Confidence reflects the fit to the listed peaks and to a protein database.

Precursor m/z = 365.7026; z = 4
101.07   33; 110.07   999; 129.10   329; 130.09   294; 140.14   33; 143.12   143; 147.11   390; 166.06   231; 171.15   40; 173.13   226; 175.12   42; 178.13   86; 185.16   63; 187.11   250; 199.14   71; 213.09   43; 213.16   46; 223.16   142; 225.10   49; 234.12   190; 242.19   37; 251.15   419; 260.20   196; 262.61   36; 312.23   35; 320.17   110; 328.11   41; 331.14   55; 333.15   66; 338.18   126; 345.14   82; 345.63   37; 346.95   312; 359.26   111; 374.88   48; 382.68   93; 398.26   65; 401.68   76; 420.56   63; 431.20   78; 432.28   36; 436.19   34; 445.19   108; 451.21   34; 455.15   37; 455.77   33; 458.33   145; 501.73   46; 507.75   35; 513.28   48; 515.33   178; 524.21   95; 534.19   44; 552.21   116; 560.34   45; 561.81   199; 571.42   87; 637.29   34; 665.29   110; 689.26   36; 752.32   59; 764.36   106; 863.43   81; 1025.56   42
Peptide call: SLHPDDSHIVVLK
Confidence: confident, 99%
Other candidates: -
Formula: C65H106N18O20
Precursor error: -1.2 ppm
Ions assigned:
110.07: immonium H
251.15: int. LH
147.11: y1
129.10: y1-H2O
130.09: y1-NH3
173.13: a2
561.81: y10++
260.20: y2
458.33: y4
223.16: int. LH-CO
338.18: b3
552.21: int. PDDSH
359.26: y3
665.29: b6
320.17: b3-H2O
445.19: b8++
571.42: y5
199.14: int. VV
333.15: b6++
398.26: y7++
185.16: int. IV-CO
420.56: y11+++
752.32: b7
225.10: int. SH
374.88: y10+++
513.28: y9++
213.16: int. IV
501.73: b9++
213.09: int. PD
1025.56: y9
328.11: int. PDD
171.15: int. VV-CO
455.15: int. DDSH
242.19: y2-H2O
312.23: int. IVV
436.19: b8-H2O++
637.29: a6
455.77: y8++

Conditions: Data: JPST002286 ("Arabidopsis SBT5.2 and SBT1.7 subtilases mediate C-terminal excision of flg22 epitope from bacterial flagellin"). The study sought Arabidopsis apoplastic proteases that cleave bacterial flagellin at the C-terminus of the flg22 epitope. Proteins secreted into submerged culture medium were separated by native two-dimensional electrophoresis, active gel pieces were found with a fluorescence-quenching substrate and identified by in-gel digestion proteomics. Flagellin digests made with medium from wild-type and subtilase mutant plants were compared, and the leaf apoplast proteome was compared with the submerged culture medium proteome. Apoplastic fluid or o-chlorophenol-extracted culture medium proteins (or gel pieces) reduced with TCEP, alkylated, Lys-C/trypsin digested, C18 desalted; flagellin digests extracted without trypsin. Nano-LC C18, Q Exactive DDA, HCD top10. Digest: trypsin. Acquired on Q Exactive with HCD.